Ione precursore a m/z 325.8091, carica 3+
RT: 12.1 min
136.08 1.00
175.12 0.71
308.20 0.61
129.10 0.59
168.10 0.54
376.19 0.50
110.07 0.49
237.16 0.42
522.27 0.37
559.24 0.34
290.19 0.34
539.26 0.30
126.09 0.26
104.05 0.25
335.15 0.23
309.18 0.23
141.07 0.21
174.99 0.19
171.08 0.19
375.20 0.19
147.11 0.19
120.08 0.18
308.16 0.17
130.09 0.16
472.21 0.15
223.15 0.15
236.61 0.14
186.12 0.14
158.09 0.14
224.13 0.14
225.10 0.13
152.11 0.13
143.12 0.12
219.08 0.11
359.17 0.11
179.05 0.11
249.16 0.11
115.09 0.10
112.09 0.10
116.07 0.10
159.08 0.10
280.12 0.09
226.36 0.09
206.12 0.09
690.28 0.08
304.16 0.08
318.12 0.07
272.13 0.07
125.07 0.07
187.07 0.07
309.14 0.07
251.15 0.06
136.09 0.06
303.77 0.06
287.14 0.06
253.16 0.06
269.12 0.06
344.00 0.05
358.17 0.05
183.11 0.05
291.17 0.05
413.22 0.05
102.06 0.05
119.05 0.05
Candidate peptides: {"VADMSHC[Carbamidomethyl]R": "99%"}
Modified residues: carbamidomethylation on C7 | Theoretical neutral mass: 974.4062 Da | Mass error: -0.8 ppm | Bond coverage: 5 of 7 | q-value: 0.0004 | Measured neutral mass: 974.405 Da
Fragment ions: 175.12 (y1 +R); 335.15 (y2 +C[Carbamidomethyl]); 472.21 (y3 +H); 236.61 (y3++); 559.24 (y4 +S); 280.12 (y4++); 690.28 (y5 +M); 158.09 (y1-NH3); 318.12 (y2-NH3); 143.12 (a2); 104.05 (Imm-M); 110.07 (Imm-H); 112.09 (Imm-R-NH3)

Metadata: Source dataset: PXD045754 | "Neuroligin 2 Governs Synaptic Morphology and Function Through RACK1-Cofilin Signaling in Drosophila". This one is from Drosophila melanogaster. Conditions of this sample: extract: affinity pull-down. The digestion used trypsin. Acquired on Q Exactive with HCD.